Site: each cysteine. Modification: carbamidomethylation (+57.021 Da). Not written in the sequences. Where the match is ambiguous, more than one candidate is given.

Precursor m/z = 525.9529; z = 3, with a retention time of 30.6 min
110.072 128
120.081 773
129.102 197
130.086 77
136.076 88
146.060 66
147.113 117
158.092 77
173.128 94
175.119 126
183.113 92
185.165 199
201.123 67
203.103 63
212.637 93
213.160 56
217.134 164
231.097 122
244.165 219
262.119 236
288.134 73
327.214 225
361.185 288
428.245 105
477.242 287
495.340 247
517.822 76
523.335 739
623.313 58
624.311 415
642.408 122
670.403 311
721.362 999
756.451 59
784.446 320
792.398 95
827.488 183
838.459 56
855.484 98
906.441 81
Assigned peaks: 721.362 (y6), 120.081 (immonium F), 523.335 (b5), 624.311 (y5), 784.446 (b7), 670.403 (b6), 361.185 (y6++), 477.242 (y4), 495.340 (a5), 262.119 (internal-FN), 327.214 (b3), 827.488 (a8), 175.119 (y1), 642.408 (a6), 428.245 (b8++), 855.484 (b8), 792.398 (y7), 212.637 (b4++), 906.441 (y8), 158.092 (y1-NH3), 756.451 (a7), 838.459 (b8-NH3)
Peptide call: RGIPVFNAPFSNTR, probability 0.99
Theoretical neutral mass: 1574.8318 Da; Matched intensity: 75%; Bond coverage: 9 of 13; Source protein: D-3-phosphoglycerate dehydrogenase (serA, B6EKP8); Protein positions: 97-110; Organism: Aliivibrio salmonicida

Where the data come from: The biological material was derived from Aliivibrio salmonicida LFI1238. Conditions of this sample: strain: LFI1238; medium: minimal medium with 1% beta-chitin as sole carbon source; time: mid-exponential phase. Proteolytic enzyme: trypsin. The spectra come from Q Exactive, and fragmentation was by HCD.